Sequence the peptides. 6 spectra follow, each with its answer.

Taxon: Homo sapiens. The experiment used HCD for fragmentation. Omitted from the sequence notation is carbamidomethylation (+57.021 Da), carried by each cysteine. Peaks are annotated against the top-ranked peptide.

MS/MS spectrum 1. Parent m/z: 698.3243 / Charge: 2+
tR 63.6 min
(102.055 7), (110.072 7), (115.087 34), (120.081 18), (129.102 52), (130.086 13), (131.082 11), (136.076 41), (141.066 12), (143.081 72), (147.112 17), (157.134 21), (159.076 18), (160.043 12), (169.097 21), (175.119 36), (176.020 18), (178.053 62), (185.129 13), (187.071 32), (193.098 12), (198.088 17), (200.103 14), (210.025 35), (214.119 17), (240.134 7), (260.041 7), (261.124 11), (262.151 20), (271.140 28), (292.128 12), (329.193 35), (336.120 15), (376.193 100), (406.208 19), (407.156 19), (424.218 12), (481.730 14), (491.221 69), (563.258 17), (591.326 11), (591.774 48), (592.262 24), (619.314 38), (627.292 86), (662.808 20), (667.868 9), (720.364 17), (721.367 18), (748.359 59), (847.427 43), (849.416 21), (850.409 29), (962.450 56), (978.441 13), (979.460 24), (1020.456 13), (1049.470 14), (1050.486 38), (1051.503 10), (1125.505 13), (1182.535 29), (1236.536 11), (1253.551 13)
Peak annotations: 102.06 E immonium; 115.09 a2; 136.08 Y immonium; 143.08 b2; 175.12 y1; 200.10 internal AAG; 214.12 b3; 262.15 y2; 271.14 b4; 292.13 internal AGY; 336.12 internal GYD; 376.19 y3; 407.16 internal AGYD; 424.22 y7^2+; 481.73 y8^2+; 491.22 y4; 563.26 y9^2+; 591.77 y10^2+; 619.31 y5; 627.29 y11^2+; 662.81 y12^2+; 748.36 y6; 847.43 y7; 962.45 y8; 1020.46 b10; 1125.51 y9; 1182.54 y10; 1236.54 y11-NH3
Rank 1: AAAGYDVEKN[+0.9840]NSR
Probability: 90%
Alternatives: -
Mass error: -6.1 ppm | Neutral mass: 1394.634 Da

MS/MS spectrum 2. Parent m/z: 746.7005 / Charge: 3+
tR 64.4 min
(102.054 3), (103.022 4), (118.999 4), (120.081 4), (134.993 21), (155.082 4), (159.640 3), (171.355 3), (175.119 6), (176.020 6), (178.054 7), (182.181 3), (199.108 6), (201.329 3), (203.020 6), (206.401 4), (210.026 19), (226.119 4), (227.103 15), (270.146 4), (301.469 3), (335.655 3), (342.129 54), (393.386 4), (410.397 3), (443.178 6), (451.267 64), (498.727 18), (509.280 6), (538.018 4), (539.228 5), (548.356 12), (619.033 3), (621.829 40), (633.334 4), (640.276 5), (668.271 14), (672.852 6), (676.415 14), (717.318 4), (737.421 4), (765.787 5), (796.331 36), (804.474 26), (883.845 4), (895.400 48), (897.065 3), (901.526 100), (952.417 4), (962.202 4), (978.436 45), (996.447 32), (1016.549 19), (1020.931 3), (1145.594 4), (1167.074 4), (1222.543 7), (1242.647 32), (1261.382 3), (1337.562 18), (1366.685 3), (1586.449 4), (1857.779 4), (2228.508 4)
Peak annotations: 102.05 E immonium; 120.08 F immonium; 155.08 internal PG; 175.12 y1; 199.11 internal TP; 226.12 internal PGA; 227.10 internal PE; 342.13 internal PED; 443.18 internal TPED; 451.27 y8^2+; 498.73 b8^2+; 539.23 b4; 548.36 y4; 621.83 y11^2+; 640.28 a5; 668.27 b5; 676.42 y5; 796.33 b6; 804.47 y7; 895.40 b7; 901.53 y8; 978.44 b8-H2O; 996.45 b8; 1016.55 y9; 1145.59 y10; 1222.54 b10; 1242.65 y11; 1337.56 b11
Rank 1: [+42.0106]-MLDHEQVTPEDPGAQFLIR
Probability: 99%
Alternatives: -
Mass error: +0.4 ppm | Species: Homo sapiens | Neutral mass: 2237.080 Da

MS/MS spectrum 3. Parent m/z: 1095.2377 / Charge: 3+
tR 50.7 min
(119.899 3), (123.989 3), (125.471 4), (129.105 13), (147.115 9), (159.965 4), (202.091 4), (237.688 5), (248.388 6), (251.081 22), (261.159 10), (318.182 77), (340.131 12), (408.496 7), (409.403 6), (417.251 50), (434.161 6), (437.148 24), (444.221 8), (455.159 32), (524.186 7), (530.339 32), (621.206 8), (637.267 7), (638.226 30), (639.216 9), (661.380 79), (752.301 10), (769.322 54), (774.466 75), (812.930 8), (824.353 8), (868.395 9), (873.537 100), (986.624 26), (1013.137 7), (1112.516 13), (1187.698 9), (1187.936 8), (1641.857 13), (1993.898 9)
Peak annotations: 129.11 y1-H2O; 147.12 y1; 261.16 y2; 318.18 y3; 417.25 y4; 530.34 y5; 661.38 y6; 774.47 y7; 873.54 y8; 986.62 y9; 1187.70 y11; 1641.86 b12-NH3
Rank 1: [+42.0106]-YENVERWLKELRDHADSNIVIMLVGNK
Probability: 90%
Alternatives: -
Mass error: +2.8 ppm | Neutral mass: 3282.691 Da

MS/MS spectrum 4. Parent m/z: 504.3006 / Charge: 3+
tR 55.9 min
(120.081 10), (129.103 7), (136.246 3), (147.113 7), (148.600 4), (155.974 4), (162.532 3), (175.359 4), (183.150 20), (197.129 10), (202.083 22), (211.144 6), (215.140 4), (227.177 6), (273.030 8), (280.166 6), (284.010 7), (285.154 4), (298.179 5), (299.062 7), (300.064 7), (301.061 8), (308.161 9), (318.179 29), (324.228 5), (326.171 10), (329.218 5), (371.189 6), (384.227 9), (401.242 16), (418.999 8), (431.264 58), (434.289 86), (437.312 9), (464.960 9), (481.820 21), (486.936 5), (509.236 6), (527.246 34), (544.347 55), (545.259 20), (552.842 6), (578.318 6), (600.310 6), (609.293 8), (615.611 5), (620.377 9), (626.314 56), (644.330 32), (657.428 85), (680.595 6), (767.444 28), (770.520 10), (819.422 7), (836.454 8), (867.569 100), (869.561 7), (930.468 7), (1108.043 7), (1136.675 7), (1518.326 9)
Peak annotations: 129.10 y1-H2O; 147.11 y1; 183.15 internal PI-CO; 197.13 internal VP; 202.08 internal SN; 211.14 internal PI; 215.14 internal TI; 227.18 internal IL; 285.15 internal LGN; 318.18 y3; 324.23 internal PIL; 326.17 b3-H2O; 329.22 y6^2+; 431.26 y4; 434.29 y8^2+; 437.31 internal PILI; 527.25 b5-H2O; 544.35 y5; 545.26 b5; 626.31 b6-H2O; 644.33 b6; 657.43 y6; 770.52 y7; 836.45 b8-H2O; 867.57 y8
Rank 1: ETISNVPILILGNK
Probability: 99%
Alternatives: -
Mass error: +2.2 ppm | Species: Homo sapiens | Neutral mass: 1509.880 Da

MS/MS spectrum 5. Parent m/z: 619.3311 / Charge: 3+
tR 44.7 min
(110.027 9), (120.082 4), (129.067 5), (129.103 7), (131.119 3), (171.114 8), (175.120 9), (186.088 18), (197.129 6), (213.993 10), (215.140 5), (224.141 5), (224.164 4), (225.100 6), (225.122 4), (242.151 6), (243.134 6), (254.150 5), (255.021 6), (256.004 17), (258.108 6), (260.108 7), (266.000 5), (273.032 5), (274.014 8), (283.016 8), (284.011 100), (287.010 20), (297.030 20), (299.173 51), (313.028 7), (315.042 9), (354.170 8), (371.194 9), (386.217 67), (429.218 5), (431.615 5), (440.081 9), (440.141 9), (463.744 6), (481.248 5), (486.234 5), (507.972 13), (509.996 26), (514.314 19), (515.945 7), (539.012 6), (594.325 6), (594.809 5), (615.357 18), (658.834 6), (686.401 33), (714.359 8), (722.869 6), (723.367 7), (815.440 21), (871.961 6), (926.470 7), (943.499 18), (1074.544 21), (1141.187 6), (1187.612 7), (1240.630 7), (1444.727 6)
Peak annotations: 171.11 b2; 175.12 y1; 186.09 internal GQ; 215.14 internal EL-CO; 225.12 internal EL-H2O; 242.15 internal QL; 243.13 internal EL; 258.11 internal QE; 260.11 internal MQ; 299.17 b3; 371.19 internal LQE; 386.22 y3; 463.74 y8-NH3^2+; 514.31 y4; 594.33 y10^2+; 615.36 y5; 658.83 y11^2+; 686.40 y6; 714.36 y12-NH3^2+; 722.87 y12^2+; 723.37 y12^2+ 13C; 815.44 y7; 871.96 y15^2+; 926.47 y8-NH3; 943.50 y8; 1074.54 y9; 1187.61 y10; 1444.73 y12
Rank 1: IGQLQELMQEATKPNR
Probability: 99%
Alternatives: -
Mass error: +5.0 ppm | Species: Homo sapiens | Neutral mass: 1854.971 Da

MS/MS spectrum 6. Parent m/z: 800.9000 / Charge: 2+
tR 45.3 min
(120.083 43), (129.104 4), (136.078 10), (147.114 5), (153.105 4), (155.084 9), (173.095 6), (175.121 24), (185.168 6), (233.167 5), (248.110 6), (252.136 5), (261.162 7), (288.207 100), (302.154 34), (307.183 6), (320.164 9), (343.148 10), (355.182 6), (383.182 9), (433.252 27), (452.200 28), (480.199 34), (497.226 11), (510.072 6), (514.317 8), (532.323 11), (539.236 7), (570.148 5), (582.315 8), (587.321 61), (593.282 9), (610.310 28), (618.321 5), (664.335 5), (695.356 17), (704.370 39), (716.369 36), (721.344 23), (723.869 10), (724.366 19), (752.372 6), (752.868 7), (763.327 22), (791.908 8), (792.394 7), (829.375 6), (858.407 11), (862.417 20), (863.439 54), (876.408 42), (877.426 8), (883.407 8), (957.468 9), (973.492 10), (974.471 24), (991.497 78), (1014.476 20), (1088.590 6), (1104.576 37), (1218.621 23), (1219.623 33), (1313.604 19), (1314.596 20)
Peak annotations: 120.08 F immonium; 155.08 b2; 175.12 y1; 252.14 b3; 288.21 y2; 343.15 internal PMN; 355.18 a4; 383.18 b4; 480.20 b5-NH3; 497.23 b5; 582.32 a6; 587.32 y5; 593.28 b6-NH3; 610.31 b6; 716.37 y6; 721.34 b7-NH3; 723.87 y12^2+; 752.37 y13^2+; 752.87 y13^2+ 13C; 791.91 prec-H2O^2+; 792.39 prec-NH3^2+; 863.44 y7; 973.49 y8-H2O; 974.47 y8-NH3; 991.50 y8; 1014.48 b9; 1104.58 y9; 1218.62 y10; 1219.62 y10 13C; 1313.60 b12; 1314.60 b12 13C
Rank 1: PGPMNIQFEPSDLR
Probability: 99%
Alternatives: -
Mass error: +8.7 ppm | Species: Homo sapiens | Neutral mass: 1599.785 Da